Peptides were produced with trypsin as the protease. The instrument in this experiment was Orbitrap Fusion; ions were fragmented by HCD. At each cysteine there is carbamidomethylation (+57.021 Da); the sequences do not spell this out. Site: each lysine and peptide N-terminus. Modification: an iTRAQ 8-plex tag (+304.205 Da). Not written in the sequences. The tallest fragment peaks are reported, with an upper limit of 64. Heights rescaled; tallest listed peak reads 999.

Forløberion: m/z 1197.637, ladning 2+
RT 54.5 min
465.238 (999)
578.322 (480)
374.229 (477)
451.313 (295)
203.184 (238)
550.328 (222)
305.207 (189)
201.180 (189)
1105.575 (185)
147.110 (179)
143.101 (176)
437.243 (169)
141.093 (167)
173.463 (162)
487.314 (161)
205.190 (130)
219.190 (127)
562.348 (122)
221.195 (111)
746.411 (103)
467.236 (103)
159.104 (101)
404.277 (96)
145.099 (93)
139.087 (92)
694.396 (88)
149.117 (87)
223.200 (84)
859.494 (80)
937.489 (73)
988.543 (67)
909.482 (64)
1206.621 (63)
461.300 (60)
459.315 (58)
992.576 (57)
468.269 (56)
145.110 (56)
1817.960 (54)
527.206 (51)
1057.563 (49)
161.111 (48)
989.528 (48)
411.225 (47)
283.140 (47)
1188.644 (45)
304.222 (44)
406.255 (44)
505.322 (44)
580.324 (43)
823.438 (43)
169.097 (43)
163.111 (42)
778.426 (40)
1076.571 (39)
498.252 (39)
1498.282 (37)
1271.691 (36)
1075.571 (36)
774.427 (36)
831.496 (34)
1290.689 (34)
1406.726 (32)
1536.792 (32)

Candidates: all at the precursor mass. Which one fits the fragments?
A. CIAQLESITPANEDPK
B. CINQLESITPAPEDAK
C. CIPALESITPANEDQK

C, namely CIPALESITPANEDQK. Matches (b and y ions) = 3 for A, 3 for B and 14 for C.

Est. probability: 0.99
Annotation: internal PA (169.097), internal PAN (283.140), a1 (437.243), y1 (451.313), b1 (465.238), internal PALES (498.252), internal PANED (527.206), a2 (550.328), y2-NH3 (562.348), b2 (578.322), y3 (694.396), b4 (746.411), y4 (823.438), a5 (831.496), b5 (859.494), y5 (937.489), b6 (988.543), b7-H2O (1057.563), b7 (1075.571), b7 iso1 (1076.571), y7 (1105.575), b8 (1188.644), y8 (1206.621), b9-H2O (1271.691), y10 (1406.726)